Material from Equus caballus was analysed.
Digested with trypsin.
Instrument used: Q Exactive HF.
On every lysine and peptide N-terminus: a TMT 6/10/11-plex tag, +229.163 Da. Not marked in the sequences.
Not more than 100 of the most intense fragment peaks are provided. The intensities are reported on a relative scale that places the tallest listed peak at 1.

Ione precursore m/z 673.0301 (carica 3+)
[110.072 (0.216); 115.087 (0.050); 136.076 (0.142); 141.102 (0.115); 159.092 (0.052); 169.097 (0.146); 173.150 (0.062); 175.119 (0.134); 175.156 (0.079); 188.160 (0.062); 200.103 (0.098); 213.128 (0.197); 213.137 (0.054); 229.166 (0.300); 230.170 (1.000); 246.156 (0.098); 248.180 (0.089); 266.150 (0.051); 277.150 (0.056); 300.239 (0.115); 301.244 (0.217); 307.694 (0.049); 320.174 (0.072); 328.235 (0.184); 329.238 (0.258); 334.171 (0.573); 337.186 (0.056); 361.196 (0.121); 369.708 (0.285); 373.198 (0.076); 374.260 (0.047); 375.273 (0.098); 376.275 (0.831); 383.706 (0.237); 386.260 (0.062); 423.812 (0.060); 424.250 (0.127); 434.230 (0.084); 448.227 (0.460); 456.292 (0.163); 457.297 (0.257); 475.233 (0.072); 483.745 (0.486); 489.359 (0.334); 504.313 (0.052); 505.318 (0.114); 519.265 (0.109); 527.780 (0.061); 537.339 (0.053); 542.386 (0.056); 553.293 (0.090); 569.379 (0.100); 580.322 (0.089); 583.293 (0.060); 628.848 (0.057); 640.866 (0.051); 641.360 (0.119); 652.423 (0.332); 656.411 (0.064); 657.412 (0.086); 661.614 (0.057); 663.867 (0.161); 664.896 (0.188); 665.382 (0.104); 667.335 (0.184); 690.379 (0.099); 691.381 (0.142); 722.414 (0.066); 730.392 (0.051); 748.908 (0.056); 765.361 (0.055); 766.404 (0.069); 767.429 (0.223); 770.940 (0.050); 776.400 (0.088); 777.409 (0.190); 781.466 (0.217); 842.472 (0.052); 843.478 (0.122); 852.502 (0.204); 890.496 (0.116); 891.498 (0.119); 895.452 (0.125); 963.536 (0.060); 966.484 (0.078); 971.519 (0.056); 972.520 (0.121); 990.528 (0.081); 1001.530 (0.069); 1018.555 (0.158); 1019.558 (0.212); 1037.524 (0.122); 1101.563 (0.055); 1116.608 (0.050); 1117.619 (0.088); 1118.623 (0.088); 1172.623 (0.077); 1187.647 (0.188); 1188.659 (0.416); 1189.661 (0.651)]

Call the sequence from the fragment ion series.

A neutral mass of 2016.068 Da follows from the precursor at m/z 673.0301 with charge 3+.

y-ion series, C-terminus onward, starting at 19.018 (water plus a proton):
y1 376.275: +357.257 = K(+229.16)
y2 489.359: +113.084 = L/I
y3 652.423: +163.064 = Y
y4 781.466: +129.043 = E
y5 852.502: +71.036 = A
Delta mass, final y ion to intact peptide (MH+): 1164.57 = a gap of unknown composition

b ions read from the N-terminal end; the starting point is a proton (1.007):
b2 424.250: +423.243 = possibly G + H, after taking off the terminal +229.16 (order not shown)
b3 553.293: +129.043 = E
b4 667.335: +114.042 = N
b5 766.404: +99.069 = V
b6 895.452: +129.048 = E
b7 966.484: +71.032 = A
b8 1037.524: +71.040 = A

Between the cleavages of b 1037.524 and y 852.502, by the precursor mass: 128.06 = Q

These singly charged ions give only part of the sequence: <gap 423.243>ENVEAAQAEYLK. L is written for L/I.

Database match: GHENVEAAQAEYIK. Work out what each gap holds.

Gap 423.243 -> (+229.16)-GH (423.243)
Its calculated mass is 2016.068 Da, and the precursor gives 2016.068.

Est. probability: 99%
What each peak is: 376.28 y1; 489.36 y2; 652.42 y3; 781.47 y4; 852.50 y5; 424.25 b2; 553.29 b3; 277.15 b3++; 667.34 b4; 334.17 b4++; 766.40 b5; 383.71 b5++; 895.45 b6; 448.23 b6++; 966.48 b7; 483.75 b7++; 1037.52 b8; 519.27 b8++; 583.29 b9++; 963.54 y6-NH3; 475.23 b7-NH3++; 110.07 Imm-H; 136.08 Imm-Y; 230.17 cleaved tag
Probably mixed in: LNSEGLEEAR, charge 2, m/z 673.86; its peaks: 175.12 y1; 246.16 y2; 457.30 b2; 730.39 b5; 843.48 b6; 972.52 b7; 1101.56 b8